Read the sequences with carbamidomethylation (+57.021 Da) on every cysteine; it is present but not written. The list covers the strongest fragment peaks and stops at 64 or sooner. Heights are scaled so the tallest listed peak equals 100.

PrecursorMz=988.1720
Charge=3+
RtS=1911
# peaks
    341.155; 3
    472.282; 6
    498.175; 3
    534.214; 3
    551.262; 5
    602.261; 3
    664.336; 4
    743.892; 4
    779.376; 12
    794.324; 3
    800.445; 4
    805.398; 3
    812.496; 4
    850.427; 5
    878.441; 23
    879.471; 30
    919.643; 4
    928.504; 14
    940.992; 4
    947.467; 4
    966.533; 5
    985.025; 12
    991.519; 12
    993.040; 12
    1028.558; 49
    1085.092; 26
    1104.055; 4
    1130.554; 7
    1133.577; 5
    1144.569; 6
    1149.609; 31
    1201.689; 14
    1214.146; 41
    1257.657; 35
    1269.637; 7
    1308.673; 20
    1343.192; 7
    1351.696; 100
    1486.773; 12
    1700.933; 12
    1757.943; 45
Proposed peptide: M(ox)ISTSEEIAQVGTISANGEREIGELIAK
Probability: 90%
Close rivals: none found
Mods: oxidation on M1
Molecular formula: C124H212N34O47S
Theoretical neutral mass: 2961.4965 Da
Error: -0.8 ppm
Explained intensity: 68%
Cleavages seen: 11 of 27
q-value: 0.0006
Neutral mass: 2961.494 Da
Residues whose order the peaks leave open: M1-I2, S3-T4, Q10-V11, S15-K28
Assignments:
y14 2+ 743.892
b7 794.324
y15 2+ 800.445
y17 2+ 879.471
y19 2+ 993.040
y20 2+ 1028.558
y21 2+ 1085.092
y22 2+ 1149.609
y23 2+ 1214.146
y24 2+ 1257.657
y26-NH3 2+ 1343.192
y26 2+ 1351.696
y14 1486.773
y16 1700.933
y17 1757.943

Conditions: The material is from Arabidopsis thaliana. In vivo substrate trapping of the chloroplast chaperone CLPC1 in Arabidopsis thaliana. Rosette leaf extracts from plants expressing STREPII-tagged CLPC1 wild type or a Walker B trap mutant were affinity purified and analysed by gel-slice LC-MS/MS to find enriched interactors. Experimental condition: material: rosette leaf, StrepTactin affinity eluate. Protein digestion was performed with trypsin. MS instrument: Q Exactive.